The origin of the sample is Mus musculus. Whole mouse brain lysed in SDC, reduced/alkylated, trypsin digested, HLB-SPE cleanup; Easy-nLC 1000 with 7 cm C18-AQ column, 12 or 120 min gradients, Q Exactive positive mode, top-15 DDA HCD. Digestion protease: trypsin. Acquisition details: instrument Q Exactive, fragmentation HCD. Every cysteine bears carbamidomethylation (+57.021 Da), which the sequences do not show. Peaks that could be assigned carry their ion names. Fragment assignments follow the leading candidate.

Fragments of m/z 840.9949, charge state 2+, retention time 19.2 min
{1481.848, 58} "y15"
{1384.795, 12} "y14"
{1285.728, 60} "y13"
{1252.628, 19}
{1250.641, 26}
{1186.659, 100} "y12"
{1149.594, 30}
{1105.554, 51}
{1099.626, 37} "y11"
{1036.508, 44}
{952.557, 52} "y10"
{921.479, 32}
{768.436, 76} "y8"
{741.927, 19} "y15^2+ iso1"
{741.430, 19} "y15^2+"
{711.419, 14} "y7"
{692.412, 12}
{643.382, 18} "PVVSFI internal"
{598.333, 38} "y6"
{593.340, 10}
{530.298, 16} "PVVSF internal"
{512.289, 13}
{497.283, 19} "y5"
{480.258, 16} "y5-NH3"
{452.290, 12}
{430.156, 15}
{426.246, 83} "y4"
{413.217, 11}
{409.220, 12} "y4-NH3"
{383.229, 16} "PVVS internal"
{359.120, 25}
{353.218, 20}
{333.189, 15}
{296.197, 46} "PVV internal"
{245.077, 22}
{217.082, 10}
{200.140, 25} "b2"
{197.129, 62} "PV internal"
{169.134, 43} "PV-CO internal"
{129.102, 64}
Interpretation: AKPVVSFIAGITAPPGR (confidence 0.98)
Precursor error: +1.8 ppm
Taxon: Mus musculus
Residues the ladder does not order: A1-K2, I8-A9, P14-R17